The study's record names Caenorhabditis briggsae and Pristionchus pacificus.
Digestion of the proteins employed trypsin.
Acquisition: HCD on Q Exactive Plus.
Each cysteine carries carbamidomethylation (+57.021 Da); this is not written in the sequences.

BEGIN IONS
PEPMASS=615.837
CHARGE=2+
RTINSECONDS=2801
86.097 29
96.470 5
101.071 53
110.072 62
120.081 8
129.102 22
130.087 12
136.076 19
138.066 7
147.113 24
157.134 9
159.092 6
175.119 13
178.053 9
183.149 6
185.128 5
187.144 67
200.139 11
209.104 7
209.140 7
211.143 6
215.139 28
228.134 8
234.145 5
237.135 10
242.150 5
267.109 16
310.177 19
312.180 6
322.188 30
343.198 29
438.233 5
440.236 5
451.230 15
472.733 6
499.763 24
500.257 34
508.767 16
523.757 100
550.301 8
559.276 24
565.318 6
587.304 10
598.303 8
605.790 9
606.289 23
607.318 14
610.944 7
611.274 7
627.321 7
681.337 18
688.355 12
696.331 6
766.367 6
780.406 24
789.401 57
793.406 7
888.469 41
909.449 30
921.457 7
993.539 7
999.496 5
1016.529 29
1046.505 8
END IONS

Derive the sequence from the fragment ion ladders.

Precursor record: m/z 615.837 | charge 2+ | neutral mass 1229.659 Da.

Reading the y ions from the C-terminus, with water plus a proton (19.018) as the start:
y1 175.119: +156.101 = R
y2 312.180: +137.061 = H
y3 440.236: +128.056 = Q
y4 587.304: +147.068 = F
y5 688.355: +101.051 = T
y6 789.401: +101.046 = T
y7 888.469: +99.068 = V
y8 1016.529: +128.060 = Q
From the final y ion to the whole peptide (MH+): 214.14 = a gap that fits L/I + T (order open)

b ladder, starting at 1.007 for a proton, read from the N-terminus:
b2 215.139: +214.132 = a gap that fits L/I + T (order open)
b3 343.198: +128.059 = Q

These singly charged ions give only part of the sequence: <gap 214.132>QVTTFQHR.

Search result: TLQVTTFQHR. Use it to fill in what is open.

- TL: calculated 214.132, observed 214.132
Its calculated mass is 1229.652 Da, and the precursor gives 1229.659.

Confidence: 90%
Assigned peaks:
86.097  immonium L/I
101.071  immonium Q
110.072  immonium H
120.081  immonium F
175.119  y1
187.144  a2
200.139  int QV-CO
215.139  b2
228.134  int QV
242.150  int LQ
312.180  y2
343.198  b3
440.236  y3
499.763  y8-H2O²⁺
500.257  y8-NH3²⁺
508.767  y8²⁺
587.304  y4
607.318  p-NH3²⁺
688.355  y5
789.401  y6
888.469  y7
999.496  y8-NH3
1016.529  y8
Likely also present: LAHEVGWQYK, 2+, precursor 615.81. Ions: y1 147.113, b2 185.128, y2 310.177, b3 322.188, y3 438.233, b4 451.230, b5 550.301, y5 681.337, y6 780.406, y7 909.449, b8 921.457, y8 1046.505